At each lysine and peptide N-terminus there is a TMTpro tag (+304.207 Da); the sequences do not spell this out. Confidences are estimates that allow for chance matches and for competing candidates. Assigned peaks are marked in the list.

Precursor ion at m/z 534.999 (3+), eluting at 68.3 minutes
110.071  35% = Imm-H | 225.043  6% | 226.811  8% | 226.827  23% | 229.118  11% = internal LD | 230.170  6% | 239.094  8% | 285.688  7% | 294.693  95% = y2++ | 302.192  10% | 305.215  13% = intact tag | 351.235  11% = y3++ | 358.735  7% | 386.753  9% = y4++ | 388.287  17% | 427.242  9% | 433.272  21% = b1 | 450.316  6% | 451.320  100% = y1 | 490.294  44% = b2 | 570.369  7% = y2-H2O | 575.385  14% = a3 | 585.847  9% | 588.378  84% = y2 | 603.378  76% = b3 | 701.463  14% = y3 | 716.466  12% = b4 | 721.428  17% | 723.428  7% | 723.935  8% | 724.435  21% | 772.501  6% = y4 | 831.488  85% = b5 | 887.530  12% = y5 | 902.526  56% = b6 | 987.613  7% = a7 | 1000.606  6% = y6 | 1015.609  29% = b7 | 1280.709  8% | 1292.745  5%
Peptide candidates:
- QGLLDALHK - 0.99
Modified residues: only the fixed ones
Molecular formula: C60[13C]14H125N15[15N]4O19
Monoisotopic mass: 1601.9750 Da
Matched intensity: 80%
Bond coverage: 8 of 8
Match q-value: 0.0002
Observed mass: 1601.975 Da

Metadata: Digestion protease: trypsin. Spectra were acquired on Orbitrap Fusion Lumos.